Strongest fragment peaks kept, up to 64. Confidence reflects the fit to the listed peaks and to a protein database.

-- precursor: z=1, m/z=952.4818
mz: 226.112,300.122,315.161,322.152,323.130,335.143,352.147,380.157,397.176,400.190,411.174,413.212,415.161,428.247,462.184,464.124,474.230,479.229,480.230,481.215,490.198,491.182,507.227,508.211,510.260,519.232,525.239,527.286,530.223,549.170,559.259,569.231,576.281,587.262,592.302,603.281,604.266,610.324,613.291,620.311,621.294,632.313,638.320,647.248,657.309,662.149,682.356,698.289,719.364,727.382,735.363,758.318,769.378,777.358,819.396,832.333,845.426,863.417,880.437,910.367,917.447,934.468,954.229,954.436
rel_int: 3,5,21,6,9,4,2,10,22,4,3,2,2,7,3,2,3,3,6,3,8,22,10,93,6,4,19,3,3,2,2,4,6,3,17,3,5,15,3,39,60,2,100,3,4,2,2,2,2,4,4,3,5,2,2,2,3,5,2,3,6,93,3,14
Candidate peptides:
* QPNGQIPQA (confidence 99%)
Formula: C40H65N13O14; Calculated monoisotopic mass: 951.4774 Da; Explained intensity: 73%; Cleavages seen: 6 of 8; Precursor neutral mass: 951.475 Da; Order not shown by the fragments: Q1-P2, N3-G4
Peaks accounted for: 226.11 b2, 300.12 int. NGQ, 315.16 y3, 380.16 b4-17, 397.18 b4, 413.21 int. NGQI, 428.25 y4, 507.23 b5-18, 508.21 b5-17, 510.26 int. PNGQI, 525.24 b5, 610.32 a6, 620.31 b6-18, 621.29 b6-17, 638.32 b6, 727.38 y7, 735.36 b7, 845.43 b8-18, 863.42 b8, 934.47 precursor-18

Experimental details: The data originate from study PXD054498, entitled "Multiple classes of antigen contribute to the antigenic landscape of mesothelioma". Sample: Homo sapiens. Conditions of this sample: material: pleural effusion cells; clinical group: epithelioid malignant pleural mesothelioma; extract: HLA class I peptides (W6/32 immunoprecipitation). These are peptides measured without any protease digest. Mass spectrometer: Bruker Daltonics timsTOF series.